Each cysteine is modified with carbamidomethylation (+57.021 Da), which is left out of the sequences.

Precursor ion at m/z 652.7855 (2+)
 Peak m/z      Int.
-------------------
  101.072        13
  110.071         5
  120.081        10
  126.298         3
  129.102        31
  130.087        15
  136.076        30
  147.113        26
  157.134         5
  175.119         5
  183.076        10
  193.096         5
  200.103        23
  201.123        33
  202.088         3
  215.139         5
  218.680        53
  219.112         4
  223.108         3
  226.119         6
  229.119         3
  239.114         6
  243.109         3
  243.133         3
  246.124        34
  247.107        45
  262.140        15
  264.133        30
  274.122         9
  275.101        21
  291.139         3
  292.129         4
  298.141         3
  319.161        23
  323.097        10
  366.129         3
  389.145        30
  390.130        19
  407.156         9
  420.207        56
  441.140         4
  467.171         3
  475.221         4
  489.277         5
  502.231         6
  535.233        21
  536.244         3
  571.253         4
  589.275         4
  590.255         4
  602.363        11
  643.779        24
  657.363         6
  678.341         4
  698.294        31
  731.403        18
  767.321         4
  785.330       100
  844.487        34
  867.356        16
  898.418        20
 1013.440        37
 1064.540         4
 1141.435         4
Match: QYDISYDTGDK
Estimated confidence: confident, 99%
Not ruled out: -
Modifications: none
Molecular formula: C56H81N13O23
Mass error: -0.3 ppm
Explained intensity: 64%
Backbone bonds with an ion: 9 of 10
Protein match: Glutamate decarboxylase (Gad1, P20228)
Residues: 358-368
Observed mass: 1303.556 Da
Stretches of unproven order: Q1-Y2
Peaks accounted for: 101.072 = a(1), 129.102 = y(1)-H2O, 130.087 = y(1)-NH3, 136.076 = Imm-Y, 147.113 = y(1), 201.123 = internal-IS, 229.119 = internal-DI, 262.140 = y(2), 264.133 = a(2), 274.122 = b(2)-H2O, 275.101 = b(2)-NH3, 292.129 = b(2), 319.161 = y(3), 366.129 = internal-SYD, 389.145 = b(3)-H2O, 390.130 = b(3)-NH3, 407.156 = b(3), 420.207 = y(4), 502.231 = b(4)-H2O, 535.233 = y(5), 643.779 = prec-H2O²⁺, 698.294 = y(6), 767.321 = y(7)-H2O, 785.330 = y(7), 867.356 = b(7)-H2O, 898.418 = y(8), 1013.440 = y(9), 1141.435 = b(10)-NH3

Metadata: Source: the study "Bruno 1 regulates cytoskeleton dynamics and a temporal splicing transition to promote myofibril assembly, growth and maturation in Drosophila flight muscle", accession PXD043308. Species sampled: Drosophila melanogaster. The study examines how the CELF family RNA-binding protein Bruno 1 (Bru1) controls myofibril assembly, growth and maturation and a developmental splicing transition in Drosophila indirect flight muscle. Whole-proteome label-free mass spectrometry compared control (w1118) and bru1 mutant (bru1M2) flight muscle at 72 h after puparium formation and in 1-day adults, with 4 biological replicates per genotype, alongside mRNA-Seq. Sample conditions: material: flight muscle. Enzyme used for proteolysis: trypsin. Note that the data were acquired on Q Exactive HF with HCD fragmentation.